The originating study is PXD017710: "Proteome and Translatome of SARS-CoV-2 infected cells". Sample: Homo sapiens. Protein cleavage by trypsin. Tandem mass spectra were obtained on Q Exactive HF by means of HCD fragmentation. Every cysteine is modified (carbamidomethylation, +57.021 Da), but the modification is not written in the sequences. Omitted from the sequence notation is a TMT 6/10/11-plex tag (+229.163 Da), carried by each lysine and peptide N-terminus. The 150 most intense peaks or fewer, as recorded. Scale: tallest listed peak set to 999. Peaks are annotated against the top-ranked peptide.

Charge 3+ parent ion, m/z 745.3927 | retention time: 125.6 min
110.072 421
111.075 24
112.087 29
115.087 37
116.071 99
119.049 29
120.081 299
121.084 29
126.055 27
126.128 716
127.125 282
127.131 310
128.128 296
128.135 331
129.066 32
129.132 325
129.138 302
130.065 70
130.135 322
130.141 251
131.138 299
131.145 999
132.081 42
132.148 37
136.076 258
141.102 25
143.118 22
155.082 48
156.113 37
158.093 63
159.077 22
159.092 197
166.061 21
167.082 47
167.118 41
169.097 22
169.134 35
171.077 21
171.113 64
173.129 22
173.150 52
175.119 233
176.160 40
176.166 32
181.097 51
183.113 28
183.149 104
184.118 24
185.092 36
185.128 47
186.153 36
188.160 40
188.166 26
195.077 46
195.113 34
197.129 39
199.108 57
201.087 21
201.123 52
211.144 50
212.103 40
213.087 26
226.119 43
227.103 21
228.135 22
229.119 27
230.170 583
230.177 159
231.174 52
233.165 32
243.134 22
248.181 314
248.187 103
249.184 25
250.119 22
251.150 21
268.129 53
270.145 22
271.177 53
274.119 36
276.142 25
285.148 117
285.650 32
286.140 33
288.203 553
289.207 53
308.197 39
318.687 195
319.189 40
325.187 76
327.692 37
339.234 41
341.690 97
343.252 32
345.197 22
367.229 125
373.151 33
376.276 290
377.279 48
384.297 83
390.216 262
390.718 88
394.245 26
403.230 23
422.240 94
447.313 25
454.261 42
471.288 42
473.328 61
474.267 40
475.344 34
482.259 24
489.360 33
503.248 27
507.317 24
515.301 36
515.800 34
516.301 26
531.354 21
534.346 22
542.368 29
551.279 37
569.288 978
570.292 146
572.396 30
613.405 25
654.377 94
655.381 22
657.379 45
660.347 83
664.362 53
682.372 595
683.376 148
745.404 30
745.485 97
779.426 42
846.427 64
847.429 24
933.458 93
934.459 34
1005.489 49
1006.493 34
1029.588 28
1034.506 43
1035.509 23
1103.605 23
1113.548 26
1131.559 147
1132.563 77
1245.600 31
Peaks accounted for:
m/z 175.12: y1 +R
m/z 288.20: y2 +L
m/z 403.23: y3 +D
m/z 474.27: y4 +A
m/z 660.35: y5 +W
m/z 846.43: y6 +W
m/z 933.46: y7 +S
m/z 1034.51: y8 +T
m/z 1131.56: y9 +P
m/z 1245.60: y10 +N
m/z 367.23: b1 +H
m/z 454.26: b2 +S
m/z 569.29: b3 +D
m/z 285.15: b3++
m/z 682.37: b4 +L
m/z 341.69: b4++
m/z 779.43: b5 +P
m/z 390.22: b5++
m/z 1103.61: b8 +PLN
m/z 158.09: y1-NH3
m/z 271.18: y2-NH3
m/z 1113.55: y9-H2O
m/z 551.28: b3-H2O
m/z 276.14: b3-H2O++
m/z 664.36: b4-H2O
m/z 339.23: a1
m/z 654.38: a4
m/z 167.12: int(PP-CO)
m/z 171.11: int(PT-CO)
m/z 181.10: int(PT-H2O)
m/z 183.15: int(LP-CO)
m/z 195.11: int(PP)
m/z 199.11: int(PT)
m/z 201.12: int(DL-CO)
m/z 211.14: int(LP)
m/z 212.10: int(NP)
m/z 228.14: int(LN)
m/z 229.12: int(DL)
m/z 268.13: int(PTS-H2O)
m/z 274.12: int(SW)
m/z 286.14: int(PTS)
m/z 308.20: int(LPP)
m/z 325.19: int(PLN)
m/z 373.15: int(WAD)
m/z 422.24: int(PPLN)
m/z 110.07: immonium H
m/z 112.09: immonium R-NH3
m/z 159.09: immonium W
m/z 230.17: cleaved tag
m/z 126.13: tag reporter
m/z 127.13: tag reporter
m/z 127.13: tag reporter
m/z 128.13: tag reporter
m/z 128.14: tag reporter
m/z 129.13: tag reporter
m/z 129.14: tag reporter
m/z 130.14: tag reporter
m/z 130.14: tag reporter
m/z 131.14: tag reporter
m/z 131.15: tag reporter
m/z 111.08: immonium H 13C
m/z 132.15: tag reporter 13C
m/z 231.17: cleaved tag 13C
m/z 285.65: b3++ 13C
m/z 289.21: y2 13C
m/z 390.72: b5++ 13C
m/z 570.29: b3 13C
m/z 655.38: a4 13C
m/z 683.38: b4 13C
m/z 847.43: y6 13C
m/z 934.46: y7 13C
m/z 1035.51: y8 13C
m/z 1132.56: y9 13C
Peptide call: HSDLPPLNPTSWWADLR
Assignment confidence: firm
PTMs: only the fixed ones
Monoisotopic mass: 2233.1483 Da
Error: +3.6 ppm
Explained intensity: 74%
Bonds covered: 15 of 16
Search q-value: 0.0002
Protein match: Protein spinster homolog 1 (SPNS1, Q9H2V7)
Observed mass: 2233.156 Da
Order not fixed by the main ion series: P6-L7